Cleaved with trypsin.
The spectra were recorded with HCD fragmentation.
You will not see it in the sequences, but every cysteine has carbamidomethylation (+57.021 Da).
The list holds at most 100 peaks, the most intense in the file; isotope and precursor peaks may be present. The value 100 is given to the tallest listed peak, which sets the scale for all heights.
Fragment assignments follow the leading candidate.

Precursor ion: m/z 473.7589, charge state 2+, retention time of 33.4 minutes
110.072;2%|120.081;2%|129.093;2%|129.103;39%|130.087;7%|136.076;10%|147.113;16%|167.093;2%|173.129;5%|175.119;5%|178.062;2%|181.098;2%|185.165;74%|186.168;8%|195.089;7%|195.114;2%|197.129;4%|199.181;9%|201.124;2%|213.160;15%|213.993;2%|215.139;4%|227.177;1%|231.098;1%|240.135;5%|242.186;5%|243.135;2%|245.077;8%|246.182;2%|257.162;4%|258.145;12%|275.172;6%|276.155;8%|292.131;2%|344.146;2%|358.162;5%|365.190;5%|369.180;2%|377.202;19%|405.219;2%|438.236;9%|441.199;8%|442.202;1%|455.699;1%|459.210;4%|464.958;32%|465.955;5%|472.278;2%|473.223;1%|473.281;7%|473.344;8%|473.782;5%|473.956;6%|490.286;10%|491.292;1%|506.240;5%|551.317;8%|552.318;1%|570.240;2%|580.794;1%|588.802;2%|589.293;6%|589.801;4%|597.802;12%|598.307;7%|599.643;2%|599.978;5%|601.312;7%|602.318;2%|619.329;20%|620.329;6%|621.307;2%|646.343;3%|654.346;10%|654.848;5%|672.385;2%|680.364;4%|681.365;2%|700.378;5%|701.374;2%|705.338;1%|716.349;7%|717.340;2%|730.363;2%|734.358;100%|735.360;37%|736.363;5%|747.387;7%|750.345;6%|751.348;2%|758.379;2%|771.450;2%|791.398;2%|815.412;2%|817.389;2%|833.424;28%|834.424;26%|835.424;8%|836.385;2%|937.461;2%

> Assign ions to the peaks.
129.103 [y1-H2O], 130.087 [y1-NH3], 147.113 [y1], 185.165 [a2], 186.168 [a2 13C], 197.129 [int(LT-H2O)], 213.160 [b2], 215.139 [int(LT)], 231.098 [int(TE)], 243.135 [int(EL)], 245.077 [int(N(deam)E)], 258.145 [y2-H2O], 276.155 [y2], 344.146 [int(VN(deam)E)], 358.162 [int(N(deam)EL)], 377.202 [y3], 459.210 [int(N(deam)ELT)], 472.278 [y4-H2O], 473.223 [int(ELTE)], 490.286 [y4], 491.292 [y4 13C], 601.312 [y5-H2O], 602.318 [y5-H2O 13C], 619.329 [y5], 620.329 [y5 13C], 716.349 [y6-H2O], 734.358 [y6], 735.360 [y6 13C], 736.363 [y6 13C2], 815.412 [y7-H2O], 833.424 [y7], 834.424 [y7 13C], 835.424 [y7 13C2]

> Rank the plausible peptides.
LVN(deam)ELTEK
Probability: 0.99

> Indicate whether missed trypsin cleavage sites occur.
There are none.

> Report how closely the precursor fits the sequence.
Referenced to the computed m/z of 473.7582, the error is +1.4 ppm.

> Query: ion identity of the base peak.
What appears at m/z 734.358 is y6, namely the last 6 residues (NELTEK), charge 1+.